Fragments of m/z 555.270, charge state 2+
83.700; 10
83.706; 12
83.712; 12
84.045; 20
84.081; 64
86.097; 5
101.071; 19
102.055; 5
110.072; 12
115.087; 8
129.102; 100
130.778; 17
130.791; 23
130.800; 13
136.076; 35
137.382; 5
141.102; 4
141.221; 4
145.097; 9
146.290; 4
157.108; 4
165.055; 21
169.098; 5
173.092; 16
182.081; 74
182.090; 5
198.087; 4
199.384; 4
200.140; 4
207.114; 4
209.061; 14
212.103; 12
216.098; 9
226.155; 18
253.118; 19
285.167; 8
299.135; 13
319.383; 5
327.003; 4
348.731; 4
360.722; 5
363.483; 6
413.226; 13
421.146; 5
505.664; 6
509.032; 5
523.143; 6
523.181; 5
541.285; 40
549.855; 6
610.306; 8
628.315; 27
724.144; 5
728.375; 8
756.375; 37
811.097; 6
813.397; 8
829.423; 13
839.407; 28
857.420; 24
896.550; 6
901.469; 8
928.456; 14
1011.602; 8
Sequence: RQQQSQTAY [very strong]
Modified residues: none | Elemental formula: C45H72N16O17 | Theoretical neutral mass: 1108.5261 Da | Cleavages seen: 7 of 8 | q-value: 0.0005 | Precursor neutral mass: 1108.525 Da | Order not fixed by the main ion series: R1-Q2
Peaks accounted for:
  182.081 y1
  253.118 y2
  285.167 b2
  413.226 b3
  541.285 b4
  628.315 b5
  756.375 b6
  857.420 b7
  928.456 b8
  610.306 b5-H2O
  839.407 b7-H2O
  728.375 a6
  829.423 a7
  84.045 imm. Q-NH3
  101.071 imm. Q
  136.076 imm. Y

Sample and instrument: The origin of the sample is Homo sapiens. Measurement was carried out with no protease digestion. The measurements were made on Q Exactive HF.